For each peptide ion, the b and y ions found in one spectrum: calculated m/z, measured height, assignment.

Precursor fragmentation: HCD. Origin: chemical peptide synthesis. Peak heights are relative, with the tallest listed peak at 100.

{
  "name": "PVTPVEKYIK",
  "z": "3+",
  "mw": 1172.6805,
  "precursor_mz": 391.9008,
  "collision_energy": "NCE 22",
  "peaks": [[147.113, 14, "y1"], [197.128, 17, "b2"], [260.197, 3, "y2"], [276.181, 7, "y4++"], [298.176, 14, "b3"], [340.703, 3, "y5++"], [390.237, 2, "y6++"], [395.229, 5, "b4"], [423.260, 14, "y3"], [438.763, 61, "y7++"], [457.753, 11, "b8++"], [489.287, 100, "y8++"], [494.297, 12, "b5"], [514.295, 6, "b9++"], [538.821, 25, "y9++"], [551.355, 13, "y4"], [623.340, 6, "b6"], [680.398, 20, "y5"], [751.435, 3, "b7"], [779.466, 5, "y6"], [876.519, 14, "y7"], [914.498, 3, "b8"]]
}

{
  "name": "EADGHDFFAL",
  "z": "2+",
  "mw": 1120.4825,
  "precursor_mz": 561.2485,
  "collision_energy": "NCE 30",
  "peaks": [[132.102, 100, "y1"], [201.087, 12, "b2"], [203.139, 62, "y2"], [350.207, 3, "y3"], [460.183, 5, "b8++"], [497.276, 2, "y4"], [510.194, 6, "b5"], [625.221, 11, "b6"], [772.290, 32, "b7"], [919.358, 53, "b8"], [990.395, 33, "b9"]]
}

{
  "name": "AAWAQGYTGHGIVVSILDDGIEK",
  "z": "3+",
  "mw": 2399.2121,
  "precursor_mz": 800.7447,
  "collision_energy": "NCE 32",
  "peaks": [[143.081, 21, "b2"], [147.113, 18, "y1"], [276.155, 33, "y2"], [329.161, 100, "b3"], [389.239, 6, "y3"], [400.198, 49, "b4"], [446.261, 64, "y4"], [528.257, 11, "b5"], [561.288, 50, "y5"], [585.278, 5, "b6"], [607.291, 5, "b12++"], [656.825, 3, "b13++"], [676.315, 49, "y6"], [747.912, 14, "y14++"], [776.422, 6, "y15++"], [789.399, 71, "y7"], [826.946, 16, "y16++"], [902.483, 28, "y8"], [908.478, 12, "y17++"], [936.989, 55, "y18++"], [989.515, 84, "y9"], [1001.018, 22, "y19++"], [1036.537, 63, "y20++"], [1088.583, 53, "y10"], [1129.576, 12, "y21++"], [1187.652, 42, "y11"], [1213.575, 11, "b12"], [1300.736, 8, "y12"], [1312.643, 9, "b13"], [1357.757, 27, "y13"], [1494.816, 5, "y14"], [1551.838, 5, "y15"]]
}

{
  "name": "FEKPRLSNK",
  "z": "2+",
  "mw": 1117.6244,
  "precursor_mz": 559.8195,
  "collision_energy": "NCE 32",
  "peaks": [[147.113, 22, "y1"], [261.156, 4, "y2"], [277.118, 9, "b2"], [348.188, 2, "y3"], [357.716, 3, "y6++"], [421.764, 25, "y7++"], [486.285, 7, "y8++"], [617.373, 3, "y5"], [658.367, 3, "b5"], [714.426, 100, "y6"], [771.451, 3, "b6"], [842.521, 37, "y7"], [971.563, 14, "y8"], [972.526, 13, "b8"]]
}